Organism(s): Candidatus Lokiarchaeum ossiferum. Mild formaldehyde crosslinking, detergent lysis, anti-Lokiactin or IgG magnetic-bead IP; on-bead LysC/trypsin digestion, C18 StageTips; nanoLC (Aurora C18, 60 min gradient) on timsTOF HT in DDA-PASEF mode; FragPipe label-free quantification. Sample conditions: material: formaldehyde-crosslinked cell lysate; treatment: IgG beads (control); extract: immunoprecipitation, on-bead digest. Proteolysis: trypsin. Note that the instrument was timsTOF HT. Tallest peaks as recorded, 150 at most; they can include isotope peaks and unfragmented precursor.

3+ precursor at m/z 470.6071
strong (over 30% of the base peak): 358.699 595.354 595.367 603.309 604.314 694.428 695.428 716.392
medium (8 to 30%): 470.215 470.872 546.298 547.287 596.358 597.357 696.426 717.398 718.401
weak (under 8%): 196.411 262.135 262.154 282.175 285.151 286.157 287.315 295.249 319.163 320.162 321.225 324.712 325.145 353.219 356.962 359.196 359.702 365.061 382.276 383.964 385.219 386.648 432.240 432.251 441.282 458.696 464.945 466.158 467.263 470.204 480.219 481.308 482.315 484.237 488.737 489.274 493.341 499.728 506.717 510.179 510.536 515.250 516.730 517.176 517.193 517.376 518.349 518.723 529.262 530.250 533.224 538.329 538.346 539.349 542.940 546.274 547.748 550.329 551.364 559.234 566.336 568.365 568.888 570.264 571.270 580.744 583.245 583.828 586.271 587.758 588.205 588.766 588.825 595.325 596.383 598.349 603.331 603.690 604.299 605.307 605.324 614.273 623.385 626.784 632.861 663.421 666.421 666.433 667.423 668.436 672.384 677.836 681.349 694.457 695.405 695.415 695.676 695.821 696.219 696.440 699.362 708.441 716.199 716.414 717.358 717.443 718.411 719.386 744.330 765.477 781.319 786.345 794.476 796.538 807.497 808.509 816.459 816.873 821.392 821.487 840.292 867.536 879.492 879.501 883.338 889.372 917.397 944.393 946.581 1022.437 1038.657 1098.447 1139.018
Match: KPIAAGGVLGNIGDK (prob. 99%)
Elemental formula: C62H108N18O19
From protein: Large ribosomal subunit protein uL30 (rpl30, A0ABY6HWQ2)
Position in protein: 158-172
Species: Candidatus Lokiarchaeum
Order not shown by the fragments: K1-A5, D14-K15
Labelled peaks: 262.14: y2, 319.16: y3, 432.25: y4, 546.30: y5, 603.31: y6, 716.39: y7, 358.70: y7^2+, 481.31: b5, 538.33: b6, 595.35: b7, 694.43: b8, 807.50: b9, 529.26: y5-NH3, 586.27: y6-NH3, 699.36: y7-NH3, 583.83: y13-H2O^2+, 632.86: y14-NH3^2+, 321.23: b3-H2O, 566.34: b13-NH3^2+, 666.43: a8, 353.22: int. PIAA, 467.26: int. PIAAGG, 596.36: b7 M+1, 597.36: b7 M+2, 717.40: y7 M+1, 718.40: y7 M+2